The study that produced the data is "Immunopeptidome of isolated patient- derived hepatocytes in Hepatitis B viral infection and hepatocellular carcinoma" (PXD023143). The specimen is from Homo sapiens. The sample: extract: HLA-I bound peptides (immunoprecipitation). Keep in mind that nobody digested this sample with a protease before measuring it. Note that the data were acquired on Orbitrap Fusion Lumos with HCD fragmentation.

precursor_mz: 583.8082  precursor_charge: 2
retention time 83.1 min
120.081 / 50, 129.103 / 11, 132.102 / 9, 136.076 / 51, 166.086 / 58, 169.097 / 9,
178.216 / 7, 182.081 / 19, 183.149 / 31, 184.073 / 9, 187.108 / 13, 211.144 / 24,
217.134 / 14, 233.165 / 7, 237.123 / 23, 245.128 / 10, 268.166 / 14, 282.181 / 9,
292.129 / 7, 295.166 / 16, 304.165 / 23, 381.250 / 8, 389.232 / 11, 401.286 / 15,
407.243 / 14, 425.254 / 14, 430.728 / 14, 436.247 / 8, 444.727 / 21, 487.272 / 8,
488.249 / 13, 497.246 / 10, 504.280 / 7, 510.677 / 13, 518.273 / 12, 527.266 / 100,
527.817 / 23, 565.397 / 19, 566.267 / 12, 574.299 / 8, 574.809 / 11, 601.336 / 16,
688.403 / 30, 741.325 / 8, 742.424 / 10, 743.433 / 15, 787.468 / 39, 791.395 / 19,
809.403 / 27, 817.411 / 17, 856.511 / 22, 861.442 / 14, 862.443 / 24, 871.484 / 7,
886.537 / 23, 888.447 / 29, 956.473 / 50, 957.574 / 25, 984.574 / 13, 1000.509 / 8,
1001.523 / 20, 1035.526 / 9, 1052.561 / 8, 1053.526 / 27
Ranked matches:
1. LPFDKISEAF (high, 99%)
PTMs: none
Formula: C56H83N11O16
Calculated mass: 1165.6019 Da
Error: -0.1 ppm
Backbone bonds with an ion: 6 of 9
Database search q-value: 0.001
Species: Homo sapiens
Stretches of unproven order: D4-K5, I6-E8
Peak identities:
* 527.266 = y9^2
* 166.086 = y1
* 956.473 = y8
* 120.081 = imm. F
* 183.149 = a2
* 809.403 = y7
* 1053.526 = y9
* 211.144 = b2
* 237.123 = y2
* 1001.523 = b9
* 791.395 = y7-H2O
* 601.336 = b5
* 488.249 = internal PFDK
* 504.280 = internal FDKI